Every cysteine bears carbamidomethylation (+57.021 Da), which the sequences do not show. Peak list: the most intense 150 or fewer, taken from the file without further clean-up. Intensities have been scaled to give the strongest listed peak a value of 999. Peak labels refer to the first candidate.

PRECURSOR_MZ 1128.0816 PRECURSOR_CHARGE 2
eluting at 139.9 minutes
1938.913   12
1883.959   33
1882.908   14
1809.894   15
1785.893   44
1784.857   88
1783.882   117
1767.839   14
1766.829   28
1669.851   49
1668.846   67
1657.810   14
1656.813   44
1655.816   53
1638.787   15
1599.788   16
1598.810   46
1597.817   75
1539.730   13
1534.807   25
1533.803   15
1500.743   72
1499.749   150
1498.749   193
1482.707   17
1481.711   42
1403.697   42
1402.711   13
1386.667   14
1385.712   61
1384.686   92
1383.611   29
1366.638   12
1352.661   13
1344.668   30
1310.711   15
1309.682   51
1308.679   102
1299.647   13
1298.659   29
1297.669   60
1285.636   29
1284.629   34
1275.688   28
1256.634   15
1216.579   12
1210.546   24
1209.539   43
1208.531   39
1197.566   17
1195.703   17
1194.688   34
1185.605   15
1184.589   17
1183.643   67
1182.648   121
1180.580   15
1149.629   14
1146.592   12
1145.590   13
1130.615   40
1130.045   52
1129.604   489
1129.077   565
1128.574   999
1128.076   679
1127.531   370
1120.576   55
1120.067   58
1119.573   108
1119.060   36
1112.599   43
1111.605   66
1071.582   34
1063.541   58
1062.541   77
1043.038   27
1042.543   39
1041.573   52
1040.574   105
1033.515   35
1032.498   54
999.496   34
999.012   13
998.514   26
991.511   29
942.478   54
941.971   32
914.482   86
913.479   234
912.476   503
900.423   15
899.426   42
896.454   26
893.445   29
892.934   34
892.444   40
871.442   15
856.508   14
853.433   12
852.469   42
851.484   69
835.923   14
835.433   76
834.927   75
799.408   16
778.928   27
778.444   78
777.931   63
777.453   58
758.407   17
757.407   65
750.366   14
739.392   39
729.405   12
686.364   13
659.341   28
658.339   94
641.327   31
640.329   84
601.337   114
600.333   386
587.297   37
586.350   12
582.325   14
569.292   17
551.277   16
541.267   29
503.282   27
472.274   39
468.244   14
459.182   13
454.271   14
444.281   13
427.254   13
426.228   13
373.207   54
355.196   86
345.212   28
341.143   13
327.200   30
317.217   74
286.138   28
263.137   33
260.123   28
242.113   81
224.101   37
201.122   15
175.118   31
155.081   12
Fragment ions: 317.217 is y(3), 503.282 is y(5), 600.333 is y(6), 912.476 is y(9), 1040.574 is y(10), 1111.605 is y(11), 1182.648 is y(12), 1297.669 is y(13), 1384.686 is y(14), 1498.749 is y(15), 1597.817 is y(16), 799.408 is y(16)(2+), 1668.846 is y(17), 834.927 is y(17)(2+), 1783.882 is y(18), 892.444 is y(18)(2+), 941.971 is y(19)(2+), 998.514 is y(20)(2+), 260.123 is b(3), 373.207 is b(4), 472.274 is b(5), 587.297 is b(6), 658.339 is b(7), 757.407 is b(8), 871.442 is b(9), 1655.816 is b(17), 1809.894 is b(19), 1938.913 is b(20), 582.325 is y(6)-H2O, 1481.711 is y(15)-NH3, 1766.829 is y(18)-NH3, 1033.515 is y(21)-NH3(2+), 155.081 is b(2)-H2O, 242.113 is b(3)-H2O, 355.196 is b(4)-H2O, 454.271 is b(5)-H2O, 569.292 is b(6)-H2O, 640.329 is b(7)-H2O, 739.392 is b(8)-H2O, 853.433 is b(9)-H2O, 1197.566 is b(13)-H2O, 1638.787 is b(17)-NH3, 896.454 is b(19)-H2O(2+), 345.212 is a(4), 444.281 is a(5), 1119.060 is prec-H2O(2+), 1119.573 is prec-NH3(2+), 1128.076 is prec(2+), 201.122 is internal SL, 286.138 is internal VDA, 341.143 is internal PGEG, 601.337 is y(6) M+1, 641.327 is b(7)-H2O M+1, 659.341 is b(7) M+1, 758.407 is b(8) M+1, 835.433 is y(17)(2+) M+1, 913.479 is y(9) M+1, 914.482 is y(9) M+2, 942.478 is y(19)(2+) M+1, 999.012 is y(20)(2+) M+1, 1041.573 is y(10) M+1, 1112.599 is y(11) M+1, 1120.067 is prec-NH3(2+) M+1, 1120.576 is prec-NH3(2+) M+2, 1128.574 is prec(2+) M+1, 1129.077 is prec(2+) M+2, 1183.643 is y(12) M+1, 1482.707 is y(15)-NH3 M+1, 1499.749 is y(15) M+1, 1500.743 is y(15) M+2, 1598.810 is y(16) M+1, 1656.813 is b(17) M+1, 1657.810 is b(17) M+2, 1669.851 is y(17) M+1, 1767.839 is y(18)-NH3 M+1
Leading candidate: ATSLVDAVNSDAAKPSQPGEGLK
Conf.: very strong, 99%
Formula: C95H159N27O36
Mass error: +2.0 ppm
Matched intensity: 69%
Species: Homo sapiens

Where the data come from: organism=Homo sapiens. Conditions of this sample: strain: K562; treatment: none (nuclear proteome); extract: nuclear extract, FASP digest; method: label-free, SAX fractionation; fraction: SAX pH 11. The peptides result from digestion with trypsin. Fragmentation used: HCD.